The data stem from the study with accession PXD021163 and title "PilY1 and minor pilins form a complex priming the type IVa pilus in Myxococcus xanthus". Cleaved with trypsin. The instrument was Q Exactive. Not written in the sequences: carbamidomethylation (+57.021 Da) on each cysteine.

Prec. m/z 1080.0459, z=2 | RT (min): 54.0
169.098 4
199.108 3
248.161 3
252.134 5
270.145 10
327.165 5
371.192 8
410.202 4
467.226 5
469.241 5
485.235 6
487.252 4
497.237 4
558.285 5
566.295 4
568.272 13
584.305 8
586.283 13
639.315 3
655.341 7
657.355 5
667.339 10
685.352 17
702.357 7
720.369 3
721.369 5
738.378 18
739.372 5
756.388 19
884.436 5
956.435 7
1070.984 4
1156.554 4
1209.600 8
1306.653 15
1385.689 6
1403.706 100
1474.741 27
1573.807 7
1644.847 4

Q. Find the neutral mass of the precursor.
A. The m/z less the proton mass (1.00728), all multiplied by 2, is 2158.077 Da.

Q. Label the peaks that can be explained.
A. internal PA 169.098, b2 199.108, y2 248.161, b3-18 252.134, b3 270.145, internal PATG 327.165, b4 371.192, b5-18 410.202, internal PATGSA 485.235, b6-18 497.237, a7 558.285, b7-18 568.272, b7 586.283, a8 657.355, b8-18 667.339, b8 685.352, y13^2+ 702.357, y7 721.369, b9-18 738.378, b9 756.388, y8 884.436, y11 1209.600, y12 1306.653, y13-18 1385.689, y13 1403.706, y14 1474.741, y15 1573.807, y16 1644.847

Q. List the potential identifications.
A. TPATGSAVAPPPVEYGTDSITK
Conf.: almost certain, 99%

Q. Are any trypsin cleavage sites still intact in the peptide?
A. None.